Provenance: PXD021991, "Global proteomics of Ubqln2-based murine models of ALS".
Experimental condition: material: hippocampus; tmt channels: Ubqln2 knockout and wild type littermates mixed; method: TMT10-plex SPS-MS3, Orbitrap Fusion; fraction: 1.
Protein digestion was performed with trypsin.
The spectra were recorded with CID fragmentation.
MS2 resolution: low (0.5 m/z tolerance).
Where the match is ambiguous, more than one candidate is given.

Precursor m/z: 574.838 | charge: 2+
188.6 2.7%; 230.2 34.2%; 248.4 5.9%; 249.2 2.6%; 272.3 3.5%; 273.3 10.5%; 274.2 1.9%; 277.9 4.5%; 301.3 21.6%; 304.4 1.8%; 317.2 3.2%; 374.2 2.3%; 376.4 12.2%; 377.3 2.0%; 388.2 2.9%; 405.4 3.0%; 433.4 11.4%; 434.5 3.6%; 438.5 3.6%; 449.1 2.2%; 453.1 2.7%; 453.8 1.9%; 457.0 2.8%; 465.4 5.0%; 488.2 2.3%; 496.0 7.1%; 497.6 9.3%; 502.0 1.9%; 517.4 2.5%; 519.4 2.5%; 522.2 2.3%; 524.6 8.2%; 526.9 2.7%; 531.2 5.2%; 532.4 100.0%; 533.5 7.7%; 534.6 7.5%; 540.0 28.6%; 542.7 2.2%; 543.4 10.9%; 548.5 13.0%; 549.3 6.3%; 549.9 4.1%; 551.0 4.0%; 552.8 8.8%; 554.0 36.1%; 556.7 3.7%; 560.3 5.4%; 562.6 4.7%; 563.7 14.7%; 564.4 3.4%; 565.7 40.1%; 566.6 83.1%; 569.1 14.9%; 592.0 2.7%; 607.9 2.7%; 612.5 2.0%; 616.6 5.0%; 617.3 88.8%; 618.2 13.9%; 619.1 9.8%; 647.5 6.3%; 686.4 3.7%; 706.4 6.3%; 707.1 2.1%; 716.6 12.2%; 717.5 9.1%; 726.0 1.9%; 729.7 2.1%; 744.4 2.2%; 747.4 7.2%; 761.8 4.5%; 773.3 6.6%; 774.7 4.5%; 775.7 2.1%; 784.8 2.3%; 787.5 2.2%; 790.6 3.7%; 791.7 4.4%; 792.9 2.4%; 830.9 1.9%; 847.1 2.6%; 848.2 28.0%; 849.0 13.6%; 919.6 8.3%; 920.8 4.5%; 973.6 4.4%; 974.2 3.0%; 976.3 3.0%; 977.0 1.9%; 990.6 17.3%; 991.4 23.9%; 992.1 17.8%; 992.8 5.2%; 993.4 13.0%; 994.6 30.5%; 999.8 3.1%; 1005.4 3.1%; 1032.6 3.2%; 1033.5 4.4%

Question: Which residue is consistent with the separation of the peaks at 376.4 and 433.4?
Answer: Observed 57.0, residue mass 57.0, matched to glycine (G).

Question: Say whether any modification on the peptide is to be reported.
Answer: Yes. Present: a TMT 6/10/11-plex tag on the N-terminus and a TMT 6/10/11-plex tag on K7.

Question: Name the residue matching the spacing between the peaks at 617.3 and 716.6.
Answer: The gap is 99.3, which matches valine (V), residue mass 99.1.

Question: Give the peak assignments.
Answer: [(532.4, "y3"), (617.3, "b4"), (565.7, "p-18(2+)"), (301.3, "b1"), (618.2, "b4 13C"), (376.4, "y1"), (716.6, "b5"), (433.4, "y2"), (273.3, "a1"), (533.5, "y3 13C"), (773.3, "b6"), (647.5, "y4"), (434.5, "y2 13C"), (388.2, "b2"), (377.3, "y1 13C")]

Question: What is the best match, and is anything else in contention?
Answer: (tmt)-ASNDVGK(tmt)
Confidence: high

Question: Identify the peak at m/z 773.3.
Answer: For m/z 773.3, the assignment is b6: the first 6 residues (ASNDVG), charge 1+.

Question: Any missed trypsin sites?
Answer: Zero missed sites.

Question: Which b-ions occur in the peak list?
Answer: b1, b2, b4, b5 and b6.

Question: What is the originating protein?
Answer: Mast/stem cell growth factor receptor Kit (Kit, P05532, Mus musculus), residues 496 to 502.